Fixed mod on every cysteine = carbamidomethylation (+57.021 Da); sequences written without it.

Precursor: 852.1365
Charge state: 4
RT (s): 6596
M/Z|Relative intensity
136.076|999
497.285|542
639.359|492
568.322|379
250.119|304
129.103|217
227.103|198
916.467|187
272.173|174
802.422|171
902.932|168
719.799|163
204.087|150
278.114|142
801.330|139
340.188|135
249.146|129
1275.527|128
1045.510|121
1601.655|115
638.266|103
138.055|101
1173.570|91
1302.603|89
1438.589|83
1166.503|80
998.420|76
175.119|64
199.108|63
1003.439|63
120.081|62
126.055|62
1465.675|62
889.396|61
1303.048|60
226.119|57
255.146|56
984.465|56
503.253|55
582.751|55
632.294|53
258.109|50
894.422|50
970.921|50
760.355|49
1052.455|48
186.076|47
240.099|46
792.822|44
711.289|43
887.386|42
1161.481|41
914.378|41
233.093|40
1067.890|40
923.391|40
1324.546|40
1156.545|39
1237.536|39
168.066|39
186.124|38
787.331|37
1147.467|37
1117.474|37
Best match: NYGGKPNEDDGQYYPELYEQENYAAPQPR [high]
Molecular formula: C150H209N39O53
Monoisotopic mass: 3404.4858 Da
Explained intensity: 81%
Taxon: Bombyx mori
Neutral mass: 3404.517 Da
Interpreted peaks:
175.119,y1+
272.173,y2+
497.285,y4+
249.146,y4++
568.322,y5+
639.359,y6+
802.422,y7+
916.467,y8+
1045.510,y9+
1173.570,y10+
1302.603,y11+
1465.675,y12+
902.932,y15++
984.465,y16++
278.114,b2+
1147.467,b11+
1275.527,b12+
638.266,b12++
1438.589,b13+
719.799,b13++
1601.655,b14+
801.330,b14++
914.378,b16++
970.921,b17++
1052.455,b18++
255.146,y2-NH3+
1156.545,y10-NH3+
894.422,y15-NH3++
711.289,b13-NH3++
792.822,b14-NH3++
250.119,a2+
186.124,int. GK
199.108,int. PE-CO
226.119,int. PQ
227.103,int. PE
240.099,int. EQ-H2O
258.109,int. EQ
340.188,int. PEL
503.253,int. YPEL
632.294,int. PELYE
760.355,int. PELYEQ
136.076,Imm-Y

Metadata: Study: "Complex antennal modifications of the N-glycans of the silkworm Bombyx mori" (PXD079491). The sample is from Bombyx mori. The sample: extract: HILIC glycopeptide enrichment, trypsin in-solution digest. Protease used: trypsin. The mass spectrometer used was Q Exactive HF, with HCD as the fragmentation method.